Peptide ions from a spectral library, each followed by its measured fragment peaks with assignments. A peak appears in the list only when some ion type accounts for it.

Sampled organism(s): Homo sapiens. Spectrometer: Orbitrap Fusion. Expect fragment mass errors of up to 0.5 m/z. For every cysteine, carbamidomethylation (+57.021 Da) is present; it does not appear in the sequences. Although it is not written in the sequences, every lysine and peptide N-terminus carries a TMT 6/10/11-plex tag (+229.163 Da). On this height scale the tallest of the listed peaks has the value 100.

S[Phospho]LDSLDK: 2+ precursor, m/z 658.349
376.24 14 y(1)+
397.10 4 b(1)+
412.21 3 b(2)-H3PO4+
491.18 4 y(2)+
527.22 6 b(3)-H3PO4+
528.39 1 b(3)-H3PO4+ iso1
604.33 2 y(3)+
609.30 100 prec-H3PO4++
614.29 1 b(4)-H3PO4+
625.33 6 b(3)+
626.30 1 b(3)+ iso1
649.30 9 prec-H2O++
691.35 10 y(4)+
806.29 4 y(5)+
842.36 4 b(6)-H3PO4+
919.39 3 y(6)+
940.32 2 b(6)+
Probability correct: 85%
Other contenders: S[Phospho]LDSIDK (15%)

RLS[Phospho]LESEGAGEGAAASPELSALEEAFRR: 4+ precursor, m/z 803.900
175.11 10 y(1)+
284.68 13 b(3)-H3PO4++
341.28 12 b(4)-H3PO4++
405.77 11 b(5)-H3PO4++
454.67 12 b(5)++
513.80 10 b(7)-H3PO4++
542.40 13 b(8)-H3PO4++
549.20 4 y(4)+
568.33 6 b(3)-H3PO4+
577.90 11 b(9)-H3PO4++
596.54 10 y(10)++
606.36 8 b(10)-H3PO4++
671.00 16 b(11)-H3PO4++
699.47 13 b(12)-H3PO4++
709.54 20 y(12)++
734.93 14 b(13)-H3PO4++
752.92 16 y(13)++
770.48 14 b(14)-H3PO4++
779.62 100 prec-H3PO4++++
784.13 16 b(13)++
788.44 16 y(14)++
824.06 21 y(15)++
849.51 4 b(16)-H3PO4++
859.56 12 y(16)++
888.07 40 y(17)++
952.64 10 y(18)++
981.07 26 y(19)++
1016.62 10 y(20)++
1045.16 23 y(21)++
1078.47 4 y(9)+
1109.59 8 y(22)++
1153.25 16 y(23)++
1417.62 3 y(12)+
Probability correct: 98%

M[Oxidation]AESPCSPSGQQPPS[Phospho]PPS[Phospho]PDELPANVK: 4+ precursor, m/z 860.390
359.19 7 y(1)-NH3+
376.19 48 y(1)+
379.25 52 y(5)++
475.23 15 y(2)+
572.27 8 y(3)-NH3+
577.21 12 b(3)+
589.25 37 y(3)+
590.17 11 y(3)+ iso1
625.21 16 b(10)++
646.17 6 b(4)-H2O+
660.27 15 y(4)+
664.21 36 b(4)+
753.27 8 b(12)++
757.37 100 y(5)+
758.28 40 y(5)+ iso1
761.38 9 b(5)+
921.33 14 b(6)+
967.32 8 y(15)++
1008.28 33 b(7)+
1009.31 13 b(7)+ iso1
1377.46 6 b(11)+
1505.50 19 b(12)+
1506.45 13 b(12)+ iso1
Probability correct: 98%